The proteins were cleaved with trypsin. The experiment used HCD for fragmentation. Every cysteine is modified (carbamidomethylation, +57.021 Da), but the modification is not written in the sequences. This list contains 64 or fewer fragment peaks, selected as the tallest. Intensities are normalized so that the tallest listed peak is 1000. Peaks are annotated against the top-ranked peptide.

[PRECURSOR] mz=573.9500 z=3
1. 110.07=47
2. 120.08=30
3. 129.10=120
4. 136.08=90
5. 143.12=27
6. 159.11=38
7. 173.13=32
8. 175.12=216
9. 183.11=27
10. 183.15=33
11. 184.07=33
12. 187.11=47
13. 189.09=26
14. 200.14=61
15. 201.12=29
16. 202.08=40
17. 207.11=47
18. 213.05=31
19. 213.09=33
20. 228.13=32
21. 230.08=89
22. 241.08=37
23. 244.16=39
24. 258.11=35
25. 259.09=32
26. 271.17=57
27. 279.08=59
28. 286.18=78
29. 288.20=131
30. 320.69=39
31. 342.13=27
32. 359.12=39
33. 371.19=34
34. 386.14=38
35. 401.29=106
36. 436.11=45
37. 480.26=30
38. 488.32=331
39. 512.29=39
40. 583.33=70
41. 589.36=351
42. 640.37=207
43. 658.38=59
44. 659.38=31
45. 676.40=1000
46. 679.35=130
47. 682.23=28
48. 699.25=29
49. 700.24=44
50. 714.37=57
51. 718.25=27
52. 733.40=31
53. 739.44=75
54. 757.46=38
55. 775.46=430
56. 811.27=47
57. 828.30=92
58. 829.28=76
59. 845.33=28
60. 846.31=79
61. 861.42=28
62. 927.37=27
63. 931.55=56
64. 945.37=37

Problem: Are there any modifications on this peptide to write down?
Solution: Yes. The peptide carries the following: deamidation on Q3.

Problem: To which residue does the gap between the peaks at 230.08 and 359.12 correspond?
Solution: The difference is 129.04, which corresponds to glutamine (Q) with deamidation, residue mass 129.04.

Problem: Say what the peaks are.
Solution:
* 175.12 = y1
* 288.20 = y2
* 401.29 = y3
* 488.32 = y4
* 589.36 = y5
* 676.40 = y6
* 775.46 = y7
* 931.55 = y9
* 230.08 = b2
* 359.12 = b3
* 718.25 = b6
* 846.31 = b8
* 945.37 = b9
* 271.17 = y2-NH3
* 286.18 = y5-H2O++
* 658.38 = y6-H2O
* 213.05 = b2-NH3
* 700.24 = b6-H2O
* 828.30 = b8-H2O
* 829.28 = b8-NH3
* 927.37 = b9-H2O
* 202.08 = a2
* 159.11 = VS-CO internal
* 173.13 = SL-CO internal
* 183.11 = SL-H2O internal
* 187.11 = VS internal
* 189.09 = ST internal
* 201.12 = SL internal
* 228.13 = AGV internal
* 241.08 = Q[+0.9840]E-H2O internal
* 259.09 = Q[+0.9840]E internal

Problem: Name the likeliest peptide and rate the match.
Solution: NDQ[+0.9840]EETAGVVSTSLIR
How sure: very likely
Close rivals: N[+0.9840]DQEETAGVVSTSLIR [long shot]
The site of the modification is ambiguous.

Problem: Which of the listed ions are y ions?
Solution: y1, y2, y3, y4, y5, y6, y7 and y9.

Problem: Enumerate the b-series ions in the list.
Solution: b2, b3, b6, b8 and b9.